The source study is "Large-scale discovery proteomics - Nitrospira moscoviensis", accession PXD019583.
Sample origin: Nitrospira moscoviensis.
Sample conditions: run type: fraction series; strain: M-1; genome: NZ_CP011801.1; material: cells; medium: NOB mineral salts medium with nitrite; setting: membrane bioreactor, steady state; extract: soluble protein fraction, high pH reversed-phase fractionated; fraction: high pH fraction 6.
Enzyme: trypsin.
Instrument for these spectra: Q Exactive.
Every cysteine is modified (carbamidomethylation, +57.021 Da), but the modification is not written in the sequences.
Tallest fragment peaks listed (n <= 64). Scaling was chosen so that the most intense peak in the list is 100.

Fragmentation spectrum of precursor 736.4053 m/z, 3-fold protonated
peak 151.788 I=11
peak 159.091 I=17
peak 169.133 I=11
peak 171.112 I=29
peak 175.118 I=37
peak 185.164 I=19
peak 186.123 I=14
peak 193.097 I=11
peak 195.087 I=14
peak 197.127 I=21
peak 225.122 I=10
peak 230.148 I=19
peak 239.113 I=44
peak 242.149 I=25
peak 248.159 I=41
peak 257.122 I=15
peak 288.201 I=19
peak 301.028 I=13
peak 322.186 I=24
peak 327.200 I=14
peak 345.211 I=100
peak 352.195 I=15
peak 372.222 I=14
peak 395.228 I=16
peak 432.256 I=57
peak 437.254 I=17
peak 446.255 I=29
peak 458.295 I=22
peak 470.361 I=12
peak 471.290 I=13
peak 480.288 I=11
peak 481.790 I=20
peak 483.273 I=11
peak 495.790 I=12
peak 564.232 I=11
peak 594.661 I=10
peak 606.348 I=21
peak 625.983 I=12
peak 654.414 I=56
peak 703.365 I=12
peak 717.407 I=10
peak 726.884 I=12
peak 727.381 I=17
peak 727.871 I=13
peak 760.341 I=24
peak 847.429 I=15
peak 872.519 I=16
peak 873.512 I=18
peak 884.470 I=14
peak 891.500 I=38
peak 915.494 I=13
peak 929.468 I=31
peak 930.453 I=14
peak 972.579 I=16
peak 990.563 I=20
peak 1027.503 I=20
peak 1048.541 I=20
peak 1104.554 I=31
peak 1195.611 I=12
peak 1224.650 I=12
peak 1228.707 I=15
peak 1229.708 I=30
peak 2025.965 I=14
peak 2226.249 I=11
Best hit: THLKGPTGVVIGYDDPVLPTK
P(correct): 99%
Mods: none; Chemical formula: C101H163N25O30; Theoretical neutral mass: 2206.1998 Da; Mass error: -2.6 ppm; Explained intensity: 37%; Cleavages seen: 11 of 20; From protein: Multifunctional fusion protein (rplJL, A0A0K2G9H7); Species: Nitrospira moscoviensis; Measured neutral mass: 2206.194 Da; Order not shown by the fragments: T1-H2, G5-V9, G12-Y13, P16-V17, T20-K21
Ions assigned:
345.211 y3
654.414 y6
239.113 b2
248.159 y2
891.500 b9
1104.554 y10
446.255 b9 2+
458.295 y4
990.563 b10
230.148 y2-H2O
437.254 b9-H2O 2+
352.195 b3
884.470 y8
327.200 y3-H2O
495.790 b10 2+
480.288 b4
717.407 b7-H2O